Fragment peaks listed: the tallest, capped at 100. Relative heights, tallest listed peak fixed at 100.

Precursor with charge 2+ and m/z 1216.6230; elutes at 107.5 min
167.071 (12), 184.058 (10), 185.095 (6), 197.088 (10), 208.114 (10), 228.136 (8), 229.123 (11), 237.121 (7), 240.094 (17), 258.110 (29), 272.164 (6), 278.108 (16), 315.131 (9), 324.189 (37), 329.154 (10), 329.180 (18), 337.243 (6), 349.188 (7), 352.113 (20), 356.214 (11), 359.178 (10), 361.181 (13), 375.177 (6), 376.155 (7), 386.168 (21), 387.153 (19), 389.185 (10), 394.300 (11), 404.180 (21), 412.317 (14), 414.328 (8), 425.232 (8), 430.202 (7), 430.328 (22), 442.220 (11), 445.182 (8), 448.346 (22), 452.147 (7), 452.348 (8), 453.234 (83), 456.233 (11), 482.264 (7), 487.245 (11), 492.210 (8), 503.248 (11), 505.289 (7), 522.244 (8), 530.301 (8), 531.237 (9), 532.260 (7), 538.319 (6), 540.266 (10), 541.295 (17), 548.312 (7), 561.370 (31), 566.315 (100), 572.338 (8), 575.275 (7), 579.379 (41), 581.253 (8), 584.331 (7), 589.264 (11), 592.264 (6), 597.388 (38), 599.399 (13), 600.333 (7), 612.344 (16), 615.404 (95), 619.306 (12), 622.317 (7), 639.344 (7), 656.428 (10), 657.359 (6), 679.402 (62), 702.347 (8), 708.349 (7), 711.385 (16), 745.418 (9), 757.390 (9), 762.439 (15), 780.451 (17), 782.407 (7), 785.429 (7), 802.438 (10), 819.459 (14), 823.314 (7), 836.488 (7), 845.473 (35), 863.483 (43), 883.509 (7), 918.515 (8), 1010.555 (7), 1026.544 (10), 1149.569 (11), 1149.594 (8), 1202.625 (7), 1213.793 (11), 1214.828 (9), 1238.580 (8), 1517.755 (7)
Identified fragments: 404.180 is y3, 503.248 is y4, 324.189 is b3, 453.234 is b4, 566.315 is b5, 679.402 is b6, 780.451 is b7, 1202.625 is b11, 258.110 is y2-H2O, 386.168 is y3-H2O, 387.153 is y3-NH3, 548.312 is b5-H2O, 762.439 is b7-H2O, 863.483 is b8-H2O, 1026.544 is b9-H2O, 228.136 is int AVG, 329.180 is int TQV
Rank 1: (pyro)-QIVEILTTYASAVGIGTTQVQQE
ID confidence: fairly high
Mods: cyclisation to pyroglutamate on the N-terminus | Theoretical neutral mass: 2431.2482 Da | Precursor mass error: -6.9 ppm | Intensity explained: 34% | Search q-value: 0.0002 | Neutral mass: 2431.231 Da | Order not fixed by the main ion series: Q1-V3, T8-S11, A12-Q19, Q21-E23

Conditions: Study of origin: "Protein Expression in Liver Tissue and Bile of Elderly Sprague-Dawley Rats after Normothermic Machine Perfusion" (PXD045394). Derived from Rattus norvegicus. Sample conditions: strain: Sprague-Dawley; material: liver tissue. Digest: trypsin. The peptides were measured on impact II.